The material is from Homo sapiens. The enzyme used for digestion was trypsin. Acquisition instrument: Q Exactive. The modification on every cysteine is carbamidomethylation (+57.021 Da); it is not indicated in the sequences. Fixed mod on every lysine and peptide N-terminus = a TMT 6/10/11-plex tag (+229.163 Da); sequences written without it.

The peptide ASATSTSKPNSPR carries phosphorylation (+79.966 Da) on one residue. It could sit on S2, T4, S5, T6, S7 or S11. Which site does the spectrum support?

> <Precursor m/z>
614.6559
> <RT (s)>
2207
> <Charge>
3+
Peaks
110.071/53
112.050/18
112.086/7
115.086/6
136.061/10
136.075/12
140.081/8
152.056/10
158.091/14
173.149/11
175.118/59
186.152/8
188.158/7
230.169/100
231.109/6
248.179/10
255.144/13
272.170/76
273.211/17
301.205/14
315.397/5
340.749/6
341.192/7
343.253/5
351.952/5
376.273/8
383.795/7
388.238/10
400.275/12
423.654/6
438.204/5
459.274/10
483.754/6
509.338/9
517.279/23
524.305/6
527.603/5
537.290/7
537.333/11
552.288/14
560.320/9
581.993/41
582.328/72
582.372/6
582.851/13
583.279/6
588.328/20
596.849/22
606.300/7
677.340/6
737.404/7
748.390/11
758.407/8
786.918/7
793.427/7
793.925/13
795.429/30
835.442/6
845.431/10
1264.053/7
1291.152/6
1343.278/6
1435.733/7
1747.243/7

A fit to b8++ at 596.849 and b7 at 835.442 is obtained with S11 and not with S7. Fits S11, not T6: b8++ at 596.849, b6 at 748.390 and b7 at 835.442. Compatible with b8++ at 596.849, b6 at 748.390 and b7 at 835.442: S11. Not compatible: S5. The residue carrying it is S11: ASATSTSKPNS[Phospho]PR.

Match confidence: confident, 99%
Labelled peaks: 112.086 imm R-NH3; 158.091 y1-NH3; 175.118 y1; 230.169 cleaved tag; 255.144 y2-NH3; 272.170 y2; 273.211 a1; 301.205 b1; 341.192 y3-H3PO4; 388.238 b2; 459.274 b3; 552.288 y5-H3PO4; 560.320 b4; 581.993 p-H3PO4+++; 582.328 p-H3PO4+++ M+1; 588.328 b8-NH3++; 596.849 b8++; 748.390 b6; 835.442 b7